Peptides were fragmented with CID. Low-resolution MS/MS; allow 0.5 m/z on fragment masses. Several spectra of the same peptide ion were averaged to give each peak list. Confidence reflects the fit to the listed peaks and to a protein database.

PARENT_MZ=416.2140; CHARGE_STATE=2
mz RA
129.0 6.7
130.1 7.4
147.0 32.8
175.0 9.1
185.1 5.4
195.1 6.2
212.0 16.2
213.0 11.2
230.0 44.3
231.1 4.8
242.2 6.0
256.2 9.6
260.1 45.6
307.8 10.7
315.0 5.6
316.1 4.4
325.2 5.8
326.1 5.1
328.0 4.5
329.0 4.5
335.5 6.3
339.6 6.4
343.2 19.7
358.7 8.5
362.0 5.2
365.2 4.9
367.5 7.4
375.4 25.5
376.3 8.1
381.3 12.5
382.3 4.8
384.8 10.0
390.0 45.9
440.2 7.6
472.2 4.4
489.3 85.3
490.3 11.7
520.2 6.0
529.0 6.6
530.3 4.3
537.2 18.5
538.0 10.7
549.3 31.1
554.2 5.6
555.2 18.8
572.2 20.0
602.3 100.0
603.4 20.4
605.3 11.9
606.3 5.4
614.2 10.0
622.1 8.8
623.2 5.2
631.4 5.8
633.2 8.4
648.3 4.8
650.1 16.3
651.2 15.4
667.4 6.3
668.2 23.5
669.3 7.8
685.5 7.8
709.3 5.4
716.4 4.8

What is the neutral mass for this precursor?
830.413 Da = 2 × (m/z − 1.00728).

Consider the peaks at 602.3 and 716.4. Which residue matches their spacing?
The gap comes to 114.1. The residue that fits is asparagine (N), residue mass 114.0.

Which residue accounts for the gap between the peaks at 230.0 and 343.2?
Observed 113.2, residue mass 113.1, matched to leucine or isoleucine (L/I).

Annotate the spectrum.
147.0 [y1 +K], 260.1 [y2 +L], 375.4 [y3 +D], 489.3 [y4 +N], 602.3 [y5 +L], 716.4 [y6 +N], 358.7 [y6^2+], 230.0 [b2 +DN], 343.2 [b3 +L], 572.2 [b5 +ND], 129.0 [y1-H2O], 130.1 [y1-NH3], 242.2 [y2-H2O], 472.2 [y4-NH3], 212.0 [b2-H2O], 325.2 [b3-H2O], 440.2 [b4-NH3], 554.2 [b5-H2O], 555.2 [b5-NH3], 667.4 [b6-H2O], 668.2 [b6-NH3], 315.0 [a3], 376.3 [y3 M+1], 490.3 [y4 M+1], 603.4 [y5 M+1], 669.3 [b6-NH3 M+1]

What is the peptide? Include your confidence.
DNLNDLK (prob. 99%)

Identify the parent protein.
Uncharacterized protein C11D3.15 (SPAC11D3.15, Q10094), residues 932 to 938.

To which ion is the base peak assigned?
At m/z 602.3: y5, corresponding to the last 5 residues (LNDLK), charge 1+.

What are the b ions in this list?
b2, b3 and b5.